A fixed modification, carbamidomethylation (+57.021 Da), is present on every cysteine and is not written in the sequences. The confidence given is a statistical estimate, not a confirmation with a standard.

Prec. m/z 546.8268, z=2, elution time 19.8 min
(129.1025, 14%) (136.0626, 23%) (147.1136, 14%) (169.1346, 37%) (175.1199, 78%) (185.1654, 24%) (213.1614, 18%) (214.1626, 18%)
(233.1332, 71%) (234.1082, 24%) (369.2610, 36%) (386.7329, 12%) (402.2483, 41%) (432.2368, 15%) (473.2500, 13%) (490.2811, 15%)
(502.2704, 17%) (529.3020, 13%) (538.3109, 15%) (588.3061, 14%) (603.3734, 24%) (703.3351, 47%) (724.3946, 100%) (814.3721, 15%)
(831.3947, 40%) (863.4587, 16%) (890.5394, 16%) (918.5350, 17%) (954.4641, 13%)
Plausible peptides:
1. VIRPHPAFR	confident
PTMs: none
Elemental formula: C51H81N17O10
Precursor error: +3.5 ppm
Source protein: Cobaltochelatase subunit CobS (BruAb1_1997, Q57AN5)
Position in protein: 172-180
What each peak is: [(175.12, "y1"), (185.17, "a2"), (213.16, "b2"), (369.26, "b3"), (432.24, "y7-NH3^2"), (473.25, "y4-NH3"), (490.28, "y4"), (538.31, "precursor-NH3^2"), (603.37, "b5"), (724.39, "y6"), (863.46, "y7-NH3"), (890.54, "a8"), (918.54, "b8")]

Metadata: Source species: Brucella abortus. Conditions of this sample: strain: 104-M; material: cells. The peptides result from digestion with trypsin. Run on Q Exactive.